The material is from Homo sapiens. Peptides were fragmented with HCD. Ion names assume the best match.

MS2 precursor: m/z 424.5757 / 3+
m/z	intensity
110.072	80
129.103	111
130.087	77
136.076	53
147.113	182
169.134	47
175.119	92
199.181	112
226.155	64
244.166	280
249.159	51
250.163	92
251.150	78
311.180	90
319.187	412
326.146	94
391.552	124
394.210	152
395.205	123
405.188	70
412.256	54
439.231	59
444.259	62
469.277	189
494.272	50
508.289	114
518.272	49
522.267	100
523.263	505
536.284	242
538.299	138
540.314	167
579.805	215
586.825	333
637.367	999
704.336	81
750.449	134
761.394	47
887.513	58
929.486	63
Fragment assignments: 147.113 y1, 244.166 y2, 412.256 y4, 469.277 y5, 540.314 y6, 637.367 y7, 319.187 y7++, 750.449 y8, 887.513 y9, 444.259 y9++, 538.299 y11++, 586.825 y12++, 391.552 y12+++, 522.267 b5, 129.103 y1-H2O, 130.087 y1-NH3, 226.155 y2-H2O, 169.134 a2, 494.272 a5, 251.150 HL internal, 326.146 STH internal, 394.210 PAGPA internal, 439.231 STHL internal, 536.284 PSTHL internal, 110.072 immonium H
Best candidate: VPSTHLPAGPAPK (near certain, 99%)
Modified residues: none
Elemental formula: C58H94N16O16
Precursor mass error: +1.5 ppm
Explained intensity: 71%
Bond coverage: 10 of 12
Source protein: Charged multivesicular body protein 4a (CHMP4A, Q9BY43)
Residues: 194-206
Observed mass: 1270.705 Da
Residues the ladder does not order: S3-T4, P10-A11